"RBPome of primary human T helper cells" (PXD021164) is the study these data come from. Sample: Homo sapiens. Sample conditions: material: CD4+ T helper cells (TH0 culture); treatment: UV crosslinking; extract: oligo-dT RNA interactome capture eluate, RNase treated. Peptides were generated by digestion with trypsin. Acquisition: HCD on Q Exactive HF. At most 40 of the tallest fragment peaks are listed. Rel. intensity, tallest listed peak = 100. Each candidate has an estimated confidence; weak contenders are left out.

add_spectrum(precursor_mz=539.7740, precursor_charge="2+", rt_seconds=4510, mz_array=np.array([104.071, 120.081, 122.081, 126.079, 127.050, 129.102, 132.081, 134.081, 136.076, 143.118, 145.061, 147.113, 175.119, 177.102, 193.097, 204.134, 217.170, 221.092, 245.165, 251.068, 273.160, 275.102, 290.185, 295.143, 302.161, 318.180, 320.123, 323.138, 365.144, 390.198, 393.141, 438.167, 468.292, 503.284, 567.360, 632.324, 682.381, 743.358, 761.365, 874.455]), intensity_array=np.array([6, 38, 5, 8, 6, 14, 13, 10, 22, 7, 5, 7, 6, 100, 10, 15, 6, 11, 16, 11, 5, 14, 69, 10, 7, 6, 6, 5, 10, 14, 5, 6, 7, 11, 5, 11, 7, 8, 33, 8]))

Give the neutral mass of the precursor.
First m/z − 1.00728, then × 2: 1077.533 Da.

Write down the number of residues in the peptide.
A total of 9 residues.

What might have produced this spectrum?
(cam)-FLEELGEGK - 85% or something else - 15%

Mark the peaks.
147.113 -> y1 | 204.134 -> y2 | 390.198 -> y4 | 503.284 -> y5 | 632.324 -> y6 | 761.365 -> y7 | 874.455 -> y8 | 318.180 -> b2 | 129.102 -> y1-H2O | 743.358 -> y7-H2O | 177.102 -> a1 | 290.185 -> a2 | 120.081 -> Imm-F

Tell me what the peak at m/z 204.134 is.
The ion observed at m/z 204.134 is y2. It represents the last 2 residues (GK), charge 1+.

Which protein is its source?
Double-stranded RNA-specific adenosine deaminase (ADAR, P55265), residues 146 to 154.